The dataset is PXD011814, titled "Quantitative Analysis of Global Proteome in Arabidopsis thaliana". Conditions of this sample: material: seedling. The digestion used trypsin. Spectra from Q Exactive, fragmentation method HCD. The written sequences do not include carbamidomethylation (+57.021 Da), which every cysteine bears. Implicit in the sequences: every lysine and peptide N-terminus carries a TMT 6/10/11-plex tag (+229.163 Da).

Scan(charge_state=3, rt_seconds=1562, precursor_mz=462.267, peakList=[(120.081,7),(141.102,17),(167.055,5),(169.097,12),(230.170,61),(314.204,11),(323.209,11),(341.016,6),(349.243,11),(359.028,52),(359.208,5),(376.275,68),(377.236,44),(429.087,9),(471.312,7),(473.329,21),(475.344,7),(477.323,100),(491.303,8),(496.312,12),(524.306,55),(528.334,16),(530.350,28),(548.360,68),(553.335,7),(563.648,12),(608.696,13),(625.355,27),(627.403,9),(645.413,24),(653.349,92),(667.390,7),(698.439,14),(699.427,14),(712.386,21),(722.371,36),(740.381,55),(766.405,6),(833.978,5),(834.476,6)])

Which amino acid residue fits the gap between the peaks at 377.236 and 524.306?
The two peaks differ by 147.070; this matches phenylalanine (F), residue mass 147.068.

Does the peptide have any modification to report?
Nope.

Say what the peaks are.
y1 (376.275) | y2 (477.323) | y3 (548.360) | y4 (645.413) | y4^2 (323.209) | b1 (377.236) | b2 (524.306) | b3 (653.349) | b4 (740.381) | y3-18 (530.350) | y4-18 (627.403) | y4-18^2 (314.204) | b4-18 (722.371) | a1 (349.243) | a2 (496.312) | a3 (625.355) | a4 (712.386) | internal-PA-28 (141.102) | internal-PA (169.097) | Imm-F (120.081) | tag ion (230.170)

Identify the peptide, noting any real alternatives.
FFESPATK, probability 99%

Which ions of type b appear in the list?
b1, b2, b3 and b4.